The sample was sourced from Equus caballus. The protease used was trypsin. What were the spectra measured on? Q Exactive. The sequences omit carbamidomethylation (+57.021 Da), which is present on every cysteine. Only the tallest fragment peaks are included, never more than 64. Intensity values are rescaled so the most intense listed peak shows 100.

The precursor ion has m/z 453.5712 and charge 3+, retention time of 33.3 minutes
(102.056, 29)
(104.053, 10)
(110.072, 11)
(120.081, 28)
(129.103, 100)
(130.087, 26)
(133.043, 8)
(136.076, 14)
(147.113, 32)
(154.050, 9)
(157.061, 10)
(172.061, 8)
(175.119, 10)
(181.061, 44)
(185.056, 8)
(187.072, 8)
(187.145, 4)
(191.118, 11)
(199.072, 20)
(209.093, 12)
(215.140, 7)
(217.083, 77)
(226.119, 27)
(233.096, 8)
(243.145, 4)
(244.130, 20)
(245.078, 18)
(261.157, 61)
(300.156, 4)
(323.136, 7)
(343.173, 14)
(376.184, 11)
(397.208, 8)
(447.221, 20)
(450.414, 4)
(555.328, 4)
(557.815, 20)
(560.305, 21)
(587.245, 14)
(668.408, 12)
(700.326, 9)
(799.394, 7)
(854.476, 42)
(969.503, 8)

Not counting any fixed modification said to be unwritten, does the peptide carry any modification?
No, there is none to report.

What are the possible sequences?
DEGERIVLADNK
Match confidence: 0.99

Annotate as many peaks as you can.
129.103 is y1-H2O, 217.083 is a2, 261.157 is y2, 147.113 is y1, 102.056 is imm(E), 130.087 is y1-NH3, 560.305 is y5, 244.130 is y2-NH3, 447.221 is y4, 557.815 is y10++, 245.078 is b2, 587.245 is b5, 343.173 is internal-GER, 376.184 is y3, 700.326 is b6, 187.072 is internal-EG, 799.394 is b7, 243.145 is y2-H2O, 300.156 is internal-LAD

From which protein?
Joining chain of multimeric IgA and IgM (A0A9L0RV55), residues 217 to 228; it is shared, with other genes numbering 8.